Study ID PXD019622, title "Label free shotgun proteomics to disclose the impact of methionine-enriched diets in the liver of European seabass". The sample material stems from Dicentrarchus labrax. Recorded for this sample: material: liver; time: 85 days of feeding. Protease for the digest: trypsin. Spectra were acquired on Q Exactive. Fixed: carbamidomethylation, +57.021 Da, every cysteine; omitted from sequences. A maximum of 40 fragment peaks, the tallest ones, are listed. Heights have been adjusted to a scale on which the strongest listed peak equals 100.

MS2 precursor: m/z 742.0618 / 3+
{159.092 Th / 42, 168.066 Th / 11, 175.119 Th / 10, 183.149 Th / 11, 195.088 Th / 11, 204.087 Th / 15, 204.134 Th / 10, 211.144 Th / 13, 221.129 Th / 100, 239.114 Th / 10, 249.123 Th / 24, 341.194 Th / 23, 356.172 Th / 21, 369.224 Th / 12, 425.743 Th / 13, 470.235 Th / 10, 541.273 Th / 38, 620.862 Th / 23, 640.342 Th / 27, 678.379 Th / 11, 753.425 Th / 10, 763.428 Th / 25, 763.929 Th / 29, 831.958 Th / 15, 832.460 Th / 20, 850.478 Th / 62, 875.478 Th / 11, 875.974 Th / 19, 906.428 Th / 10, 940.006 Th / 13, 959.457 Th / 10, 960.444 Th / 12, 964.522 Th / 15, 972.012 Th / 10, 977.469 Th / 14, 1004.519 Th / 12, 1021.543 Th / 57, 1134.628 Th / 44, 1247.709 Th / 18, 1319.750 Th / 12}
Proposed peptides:
#1 TFGNLSTNAAILGNPLVAEHGK (almost certain)
PTMs: none | Formula: C98H158N28O31 | Monoisotopic mass: 2223.1648 Da | Share of listed intensity explained: 66% | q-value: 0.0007 | Observed mass: 2223.164 Da | Order not shown by the fragments: T1-F2, G3-A9, G21-K22
Annotation: internal PL-CO (183.149) | internal HG (195.088) | y2+ (204.134) | internal PL (211.144) | a2+ (221.129) | b2+ (249.123) | y3+ (341.194) | y8++ (425.743) | y4+ (470.235) | y5+ (541.273) | y6+ (640.342) | y7+ (753.425) | y8-H2O+ (832.460) | y8+ (850.478) | b9+ (906.428) | b10-H2O+ (959.457) | b10-NH3+ (960.444) | y9+ (964.522) | b10+ (977.469) | y10-NH3+ (1004.519) | y10+ (1021.543) | y11+ (1134.628) | y12+ (1247.709)